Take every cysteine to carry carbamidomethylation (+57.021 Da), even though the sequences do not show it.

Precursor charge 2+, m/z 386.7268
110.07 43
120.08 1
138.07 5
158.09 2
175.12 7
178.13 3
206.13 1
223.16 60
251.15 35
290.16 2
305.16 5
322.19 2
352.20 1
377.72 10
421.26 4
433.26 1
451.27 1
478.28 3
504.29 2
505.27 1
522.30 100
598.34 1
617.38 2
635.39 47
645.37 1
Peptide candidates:
  HITVFR [0.99]
PTMs: none; Monoisotopic mass: 771.4392 Da; Explained intensity: 96%; Bonds covered: 5 of 5
Peaks accounted for: {"H immonium": 110.07, "F immonium": 120.08, "y1-NH3": 158.09, "y1": 175.12, "a2": 223.16, "b2": 251.15, "y2-NH3": 305.16, "y2": 322.19, "b3": 352.20, "precursor-H2O++": 377.72, "y3": 421.26, "b4-H2O": 433.26, "b4": 451.27, "y4-H2O": 504.29, "y4-NH3": 505.27, "y4": 522.30, "b5": 598.34, "y5-H2O": 617.38, "y5": 635.39}

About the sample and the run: Sample details: run type: standard. Fragmentation method: HCD. The peptides are synthetic standards.